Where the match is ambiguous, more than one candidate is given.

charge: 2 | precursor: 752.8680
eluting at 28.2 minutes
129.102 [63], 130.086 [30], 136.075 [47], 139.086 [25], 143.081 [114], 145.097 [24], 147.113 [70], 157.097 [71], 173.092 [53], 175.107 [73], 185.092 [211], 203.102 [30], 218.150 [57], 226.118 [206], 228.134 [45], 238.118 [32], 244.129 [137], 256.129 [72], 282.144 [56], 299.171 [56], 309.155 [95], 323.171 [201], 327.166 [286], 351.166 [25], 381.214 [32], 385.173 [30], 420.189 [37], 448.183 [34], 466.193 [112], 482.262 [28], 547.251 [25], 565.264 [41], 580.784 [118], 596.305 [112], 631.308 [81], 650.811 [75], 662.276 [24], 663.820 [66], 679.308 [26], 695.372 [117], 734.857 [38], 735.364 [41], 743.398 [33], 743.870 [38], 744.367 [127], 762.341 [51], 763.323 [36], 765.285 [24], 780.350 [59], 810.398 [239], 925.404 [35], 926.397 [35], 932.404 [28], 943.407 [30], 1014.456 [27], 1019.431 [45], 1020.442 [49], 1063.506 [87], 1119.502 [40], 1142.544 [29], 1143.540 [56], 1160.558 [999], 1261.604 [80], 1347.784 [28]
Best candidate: AATTPN[Ammonia-loss]GVDVNTYAK (confidence 70%)
Precursor neutral mass: 1503.721 Da
Fragment ions: y11 1160.558; b4-H2O 327.166; y7 810.398; internal TT-H2O 185.092; b3-H2O 226.118; b3 244.129; y11++ 580.784; y6 695.372; b2 143.081; internal PN[Ammonia-loss]GVD 466.193; y5 596.305; y10 1063.506; y12++ 631.308; y12 1261.604; internal TT-CO 175.107; internal GV 157.097; y1 147.113; y1-H2O 129.102; y2 218.150; y11-NH3 1143.540; internal AT 173.092; Y immonium 136.075; internal PN[Ammonia-loss]GVDV 565.264; y3 381.214; y1-NH3 130.086; internal TT 203.102; y11-H2O 1142.544; y4 482.262; internal PN[Ammonia-loss]GV 351.166; internal AT-CO 145.097

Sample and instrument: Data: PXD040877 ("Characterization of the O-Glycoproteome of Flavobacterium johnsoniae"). Source species: Flavobacterium johnsoniae UW101. The peptides come from proteins digested with trypsin. Mass spectrometer used: Orbitrap Fusion Lumos.